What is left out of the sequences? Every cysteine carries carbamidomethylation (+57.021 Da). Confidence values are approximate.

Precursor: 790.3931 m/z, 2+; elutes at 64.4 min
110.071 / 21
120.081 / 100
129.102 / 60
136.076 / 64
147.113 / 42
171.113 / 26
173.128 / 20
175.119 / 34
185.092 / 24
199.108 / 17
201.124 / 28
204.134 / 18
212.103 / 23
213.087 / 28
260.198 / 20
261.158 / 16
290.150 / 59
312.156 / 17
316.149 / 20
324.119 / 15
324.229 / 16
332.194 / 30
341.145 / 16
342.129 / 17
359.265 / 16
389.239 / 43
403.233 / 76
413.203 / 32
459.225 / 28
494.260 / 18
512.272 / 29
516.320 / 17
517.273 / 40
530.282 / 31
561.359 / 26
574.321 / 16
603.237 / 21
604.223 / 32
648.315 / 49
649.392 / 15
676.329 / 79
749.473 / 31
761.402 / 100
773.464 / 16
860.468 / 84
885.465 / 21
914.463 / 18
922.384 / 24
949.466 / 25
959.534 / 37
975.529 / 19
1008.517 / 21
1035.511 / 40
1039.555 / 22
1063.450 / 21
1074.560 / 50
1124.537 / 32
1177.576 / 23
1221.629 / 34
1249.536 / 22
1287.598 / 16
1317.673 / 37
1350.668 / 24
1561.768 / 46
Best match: PTGFDIDLM[Oxidation]NEIAK
P(correct): 60%
Neutral mass: 1578.772 Da
Peak identities:
mz,ion
120.08,imm. F
129.10,y1-18
147.11,y1
171.11,a2
199.11,b2
201.12,y2-17
574.32,y5
885.47,y8-64
949.47,y8
1177.58,y10
1249.54,b11
1317.67,y12-64

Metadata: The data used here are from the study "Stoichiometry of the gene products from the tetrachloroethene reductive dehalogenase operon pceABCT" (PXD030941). The protein sample was treated with trypsin for digestion. Acquired on Orbitrap Exploris 480.